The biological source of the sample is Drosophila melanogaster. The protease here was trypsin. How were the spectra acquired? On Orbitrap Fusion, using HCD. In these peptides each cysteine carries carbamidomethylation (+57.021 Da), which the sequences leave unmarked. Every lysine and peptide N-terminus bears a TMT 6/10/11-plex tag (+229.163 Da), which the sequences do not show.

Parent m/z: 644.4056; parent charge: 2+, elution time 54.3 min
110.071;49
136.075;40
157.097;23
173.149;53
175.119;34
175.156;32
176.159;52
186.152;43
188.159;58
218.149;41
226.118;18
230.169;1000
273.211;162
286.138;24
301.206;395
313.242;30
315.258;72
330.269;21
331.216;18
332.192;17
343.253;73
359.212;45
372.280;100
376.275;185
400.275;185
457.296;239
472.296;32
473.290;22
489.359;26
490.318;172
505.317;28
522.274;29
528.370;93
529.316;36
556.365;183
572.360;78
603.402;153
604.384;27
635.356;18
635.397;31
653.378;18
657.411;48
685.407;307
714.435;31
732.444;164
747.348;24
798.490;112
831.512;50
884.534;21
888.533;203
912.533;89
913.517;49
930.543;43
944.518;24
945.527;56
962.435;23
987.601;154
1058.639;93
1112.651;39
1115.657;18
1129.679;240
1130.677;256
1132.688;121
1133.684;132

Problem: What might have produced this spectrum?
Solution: AVGVELNK (99%)

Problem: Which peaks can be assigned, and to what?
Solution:
* 157.097 = internal-VG
* 230.169 = intact tag
* 273.211 = a1
* 286.138 = internal-GVE
* 301.206 = b1
* 372.280 = a2
* 376.275 = y1
* 400.275 = b2
* 457.296 = b3
* 473.290 = y2-NH3
* 490.318 = y2
* 528.370 = a4
* 556.365 = b4
* 603.402 = y3
* 635.397 = precursor-H2O++
* 657.411 = a5
* 685.407 = b5
* 714.435 = y4-H2O
* 732.444 = y4
* 798.490 = b6
* 831.512 = y5
* 884.534 = a7
* 888.533 = y6
* 912.533 = b7
* 987.601 = y7

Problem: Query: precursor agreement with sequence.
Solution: The deviation from the calculated m/z of 644.4055 is +0.2 ppm.

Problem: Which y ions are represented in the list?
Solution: y1, y2, y3, y4, y5, y6 and y7.

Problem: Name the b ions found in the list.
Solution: b1, b2, b3, b4, b5, b6 and b7.